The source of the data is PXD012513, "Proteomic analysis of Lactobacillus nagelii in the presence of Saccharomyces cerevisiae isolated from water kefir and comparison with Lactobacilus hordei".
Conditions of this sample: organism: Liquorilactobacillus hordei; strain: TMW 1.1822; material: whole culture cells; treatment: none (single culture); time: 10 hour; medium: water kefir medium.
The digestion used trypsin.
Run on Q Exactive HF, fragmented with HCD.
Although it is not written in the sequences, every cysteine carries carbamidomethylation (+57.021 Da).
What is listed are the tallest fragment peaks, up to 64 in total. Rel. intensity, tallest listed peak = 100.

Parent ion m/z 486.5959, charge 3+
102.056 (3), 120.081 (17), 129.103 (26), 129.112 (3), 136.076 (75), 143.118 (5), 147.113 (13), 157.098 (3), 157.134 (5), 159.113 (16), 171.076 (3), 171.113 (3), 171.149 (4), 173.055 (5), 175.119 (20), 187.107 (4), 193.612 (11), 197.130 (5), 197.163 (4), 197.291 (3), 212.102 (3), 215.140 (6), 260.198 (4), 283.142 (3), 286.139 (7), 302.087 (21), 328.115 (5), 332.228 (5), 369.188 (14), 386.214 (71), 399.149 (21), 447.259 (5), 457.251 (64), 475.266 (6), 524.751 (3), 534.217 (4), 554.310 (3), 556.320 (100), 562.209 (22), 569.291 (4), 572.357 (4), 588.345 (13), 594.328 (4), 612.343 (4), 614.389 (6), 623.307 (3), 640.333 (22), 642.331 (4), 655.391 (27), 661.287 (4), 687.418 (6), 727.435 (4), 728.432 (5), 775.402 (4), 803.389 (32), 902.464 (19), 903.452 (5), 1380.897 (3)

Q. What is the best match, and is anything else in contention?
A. KIPDDAYVVAPNR
Assignment confidence: 99%

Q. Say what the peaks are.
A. 129.112 -> imm(R), 136.076 -> imm(Y), 143.118 -> internal VA-CO, 171.113 -> internal VA, 175.119 -> y(1), 193.612 -> y(3)^2, 212.102 -> internal PN, 283.142 -> internal APN, 328.115 -> internal PDD, 369.188 -> y(3)-NH3, 386.214 -> y(3), 399.149 -> internal PDDA, 457.251 -> y(4), 556.320 -> y(5), 569.291 -> b(5), 623.307 -> b(6)-NH3, 640.333 -> b(6), 642.331 -> b(12)^2, 655.391 -> y(6), 661.287 -> internal PDDAYV, 775.402 -> a(7), 803.389 -> b(7), 902.464 -> b(8)

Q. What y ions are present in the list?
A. y1, y3, y4, y5 and y6.

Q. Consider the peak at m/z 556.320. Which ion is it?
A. The ion observed at m/z 556.320 is y(5). It represents the last 5 residues (VAPNR), charge 1+.

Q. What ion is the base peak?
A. mz=556.320; ion=y(5); description=the last 5 residues (VAPNR), charge 1+